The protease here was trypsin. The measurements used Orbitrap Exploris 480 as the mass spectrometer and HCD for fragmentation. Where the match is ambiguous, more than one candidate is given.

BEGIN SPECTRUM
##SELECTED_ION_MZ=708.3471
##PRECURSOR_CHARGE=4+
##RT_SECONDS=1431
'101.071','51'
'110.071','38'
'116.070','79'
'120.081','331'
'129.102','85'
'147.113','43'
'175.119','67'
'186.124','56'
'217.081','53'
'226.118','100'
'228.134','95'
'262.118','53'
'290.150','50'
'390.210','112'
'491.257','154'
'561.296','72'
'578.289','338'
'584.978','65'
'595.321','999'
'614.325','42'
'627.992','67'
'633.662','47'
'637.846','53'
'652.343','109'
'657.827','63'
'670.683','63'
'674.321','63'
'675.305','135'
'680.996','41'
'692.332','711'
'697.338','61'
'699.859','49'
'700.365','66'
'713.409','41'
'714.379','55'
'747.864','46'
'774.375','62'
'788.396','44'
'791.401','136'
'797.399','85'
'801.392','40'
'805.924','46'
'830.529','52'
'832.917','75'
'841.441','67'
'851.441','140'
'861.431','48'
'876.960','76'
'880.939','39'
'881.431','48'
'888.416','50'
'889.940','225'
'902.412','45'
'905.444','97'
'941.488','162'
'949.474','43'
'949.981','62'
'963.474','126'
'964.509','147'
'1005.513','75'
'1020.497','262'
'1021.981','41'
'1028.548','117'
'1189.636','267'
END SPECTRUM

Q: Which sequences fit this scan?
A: {"TDEGYKHASKYLTVAGGFNVNSTSQR": "high"}

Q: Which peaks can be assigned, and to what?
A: 175.119 y1, 390.210 y3, 491.257 y4, 578.289 y5, 692.332 y6, 791.401 y7, 905.444 y8, 217.081 b2, 697.338 b12++, 747.864 b13++, 797.399 b14++, 832.917 b15++, 861.431 b16++, 889.940 b17++, 963.474 b18++, 1020.497 b19++, 674.321 y6-H2O, 675.305 y6-NH3, 774.375 y7-NH3, 888.416 y8-NH3, 788.396 b14-H2O++, 880.939 b17-H2O++, 881.431 b17-NH3++, 228.134 int VAG, 262.118 int FN, 101.071 immonium Q, 110.071 immonium H, 120.081 immonium F

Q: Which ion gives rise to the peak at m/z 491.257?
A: The annotation at m/z 491.257 is y4, which stands for the last 4 residues (TSQR), charge 1+.

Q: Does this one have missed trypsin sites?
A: Missed after K6 and K10; count 2.